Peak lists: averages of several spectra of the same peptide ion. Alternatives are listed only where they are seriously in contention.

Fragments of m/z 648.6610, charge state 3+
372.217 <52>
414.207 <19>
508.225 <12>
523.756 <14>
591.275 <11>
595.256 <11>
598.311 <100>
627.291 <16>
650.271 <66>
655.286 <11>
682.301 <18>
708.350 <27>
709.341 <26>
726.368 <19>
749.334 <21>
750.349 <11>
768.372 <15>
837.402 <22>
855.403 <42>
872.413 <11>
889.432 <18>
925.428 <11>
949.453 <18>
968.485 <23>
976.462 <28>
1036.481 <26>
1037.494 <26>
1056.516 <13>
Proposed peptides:
#1 VTPHC[+57.0215]LFLSYQPEPGAK [99%]
PTMs: carbamidomethylation on C5
Elemental formula: C89H134N22O25S
Monoisotopic mass: 1942.9611 Da
Explained intensity: 64%
Bond coverage: 9 of 16
Protein's organism: Zea mays
Order not fixed by the main ion series: V1-T2, P3-C5, P12-E13, P14-K17
Fragment ions: 372.217 -> y4 | 598.311 -> y6 | 726.368 -> y7 | 889.432 -> y8 | 976.462 -> y9 | 872.413 -> y15^2 | 595.256 -> b5 | 708.350 -> b6 | 855.403 -> b7 | 968.485 -> b8 | 709.341 -> y7-17 | 837.402 -> b7-18 | 1037.494 -> b9-18 | 508.225 -> internal-PHC[+57.0215]L | 655.286 -> internal-PHC[+57.0215]LF | 768.372 -> internal-PHC[+57.0215]LFL

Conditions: This sample is of Zea mays origin. Fragmentation was done with CID.